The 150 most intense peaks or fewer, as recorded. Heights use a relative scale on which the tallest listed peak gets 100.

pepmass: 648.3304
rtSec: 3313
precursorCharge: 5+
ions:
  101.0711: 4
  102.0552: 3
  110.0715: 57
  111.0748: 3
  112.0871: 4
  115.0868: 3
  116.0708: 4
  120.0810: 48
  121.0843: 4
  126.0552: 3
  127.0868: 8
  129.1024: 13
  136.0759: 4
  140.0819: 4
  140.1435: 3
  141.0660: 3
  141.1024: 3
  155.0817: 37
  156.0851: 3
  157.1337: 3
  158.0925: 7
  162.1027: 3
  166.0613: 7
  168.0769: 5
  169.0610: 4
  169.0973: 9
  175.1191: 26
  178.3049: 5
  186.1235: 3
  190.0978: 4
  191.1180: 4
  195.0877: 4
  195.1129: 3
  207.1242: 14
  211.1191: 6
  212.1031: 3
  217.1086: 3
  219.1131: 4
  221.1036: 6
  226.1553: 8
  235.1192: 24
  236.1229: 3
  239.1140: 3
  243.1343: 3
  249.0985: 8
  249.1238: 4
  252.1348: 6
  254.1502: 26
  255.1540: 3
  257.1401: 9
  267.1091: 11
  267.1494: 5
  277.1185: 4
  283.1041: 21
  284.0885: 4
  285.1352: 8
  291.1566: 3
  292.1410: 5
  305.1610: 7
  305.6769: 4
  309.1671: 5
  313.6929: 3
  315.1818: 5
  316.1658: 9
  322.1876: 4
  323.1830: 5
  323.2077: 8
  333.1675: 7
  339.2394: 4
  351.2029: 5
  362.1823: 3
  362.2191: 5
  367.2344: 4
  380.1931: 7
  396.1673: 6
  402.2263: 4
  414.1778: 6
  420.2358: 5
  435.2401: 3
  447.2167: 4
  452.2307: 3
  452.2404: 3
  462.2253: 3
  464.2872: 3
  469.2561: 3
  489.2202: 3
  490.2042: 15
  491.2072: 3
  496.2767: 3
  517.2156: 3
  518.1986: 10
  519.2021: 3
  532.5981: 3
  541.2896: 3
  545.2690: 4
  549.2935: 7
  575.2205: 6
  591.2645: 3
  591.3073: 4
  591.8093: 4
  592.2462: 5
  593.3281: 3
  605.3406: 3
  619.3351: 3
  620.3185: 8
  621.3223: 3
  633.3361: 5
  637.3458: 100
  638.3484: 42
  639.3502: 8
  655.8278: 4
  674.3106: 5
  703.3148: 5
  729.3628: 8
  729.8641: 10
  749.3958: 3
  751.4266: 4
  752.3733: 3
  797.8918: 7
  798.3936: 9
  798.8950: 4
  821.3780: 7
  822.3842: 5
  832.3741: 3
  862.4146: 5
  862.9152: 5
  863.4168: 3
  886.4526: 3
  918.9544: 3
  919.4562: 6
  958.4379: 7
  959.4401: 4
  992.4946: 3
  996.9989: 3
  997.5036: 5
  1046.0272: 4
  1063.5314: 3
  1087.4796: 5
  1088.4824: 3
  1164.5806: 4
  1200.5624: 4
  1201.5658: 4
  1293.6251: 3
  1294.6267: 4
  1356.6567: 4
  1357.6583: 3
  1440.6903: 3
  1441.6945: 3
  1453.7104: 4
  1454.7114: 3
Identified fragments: y5+ at 637.3458, Imm-H at 110.0715, Imm-F at 120.0810, y5+ M+1 at 638.3484, internal PG at 155.0817, internal PGV at 254.1502, y1+ at 175.1191, internal PH at 235.1192, b3-H2O+ at 283.1041, internal PH-CO at 207.1242, internal EH at 267.1091, y12++ M+1 at 729.8641, b5-NH3+ at 518.1986, internal PA at 169.0973, internal PAF at 316.1658, y13++ M+1 at 798.3936, internal HF-CO at 257.1401, y12++ at 729.3628, internal EH-H2O at 249.0985, internal PG-CO at 127.0868, internal HF at 285.1352, y5-NH3+ at 620.3185, y5+ M+2 at 639.3502, y2-NH3+ at 305.1610, y13++ at 797.8918, internal LEH at 380.1931, a2+ at 158.0925, internal EHF-H2O at 396.1673, y15++ M+1 at 919.4562, b6-NH3+ at 575.2205, internal PPG at 252.1348, internal EHF at 414.1778, y14++ M+1 at 862.9152, b7-NH3+ at 703.3148, y14++ at 862.4146, internal PPGV at 351.2029, b2-H2O+ at 168.0769, internal PHGK at 420.2358, internal PGVLEH at 633.3361, internal HGK at 323.1830, y17++ M+1 at 997.5036, b6+ at 592.2462, internal PHG at 292.1410, y10-NH3+ at 1164.5806, internal FA at 219.1131, b3-NH3+ at 284.0885, y2+ at 322.1876, y10++ M+1 at 591.8093, y10++ at 591.3073, internal HG at 195.0877, y11-NH3+ M+1 at 1294.6267, y11++ at 655.8278, b2-NH3+ at 169.0610, internal FA-CO at 191.1180, internal FE at 277.1185, y13++ M+2 at 798.8950, Imm-F M+1 at 121.0843, internal FE-CO at 249.1238, a1+ at 101.0711, Imm-R-NH3 at 112.0871, internal PGVL at 367.2344, internal GK at 186.1235, y15++ at 918.9544, y8-NH3+ at 992.4946, y11-NH3+ at 1293.6251, internal PPGVLE at 593.3281, internal PA-CO at 141.1024, internal EH-CO at 239.1140, internal LE at 243.1343, internal PGVLE at 496.2767, y14++ M+2 at 863.4168, y12-NH3+ M+1 at 1441.6945, y12-NH3+ at 1440.6903, internal PP at 195.1129, internal LEH-H2O at 362.1823, y5-NH3+ M+1 at 621.3223, y9-NH3+ at 1063.5314, y3+ at 469.2561, internal PGV M+1 at 255.1540, b5-NH3+ M+1 at 519.2021, b5-H2O+ at 517.2156, b15-NH3++ at 749.3958, internal PG M+1 at 156.0851, y17++ at 996.9989, y3-NH3+ at 452.2307, Imm-H M+1 at 111.0748, Imm-E at 102.0552, y6+ at 752.3733, internal PH M+1 at 236.1229, internal PPGVL at 464.2872
Peptide candidates:
- QGDPHGKFALPPGVLEHFETATRDPAFFR | 90%
Modifications: none | Theoretical neutral mass: 3236.6156 Da | Error: +0.0 ppm | Share of listed intensity explained: 75% | Bond coverage: 13 of 28 | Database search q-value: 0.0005 | Precursor neutral mass: 3236.616 Da | Order taken from the database: Q1-G6, K7-P12, G13-V14, T20-R23, P25-A26

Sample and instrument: The specimen is from Scylla paramamosain. The digest was prepared with trypsin. Fragmentation was carried out by HCD, with Orbitrap Fusion Lumos as the instrument.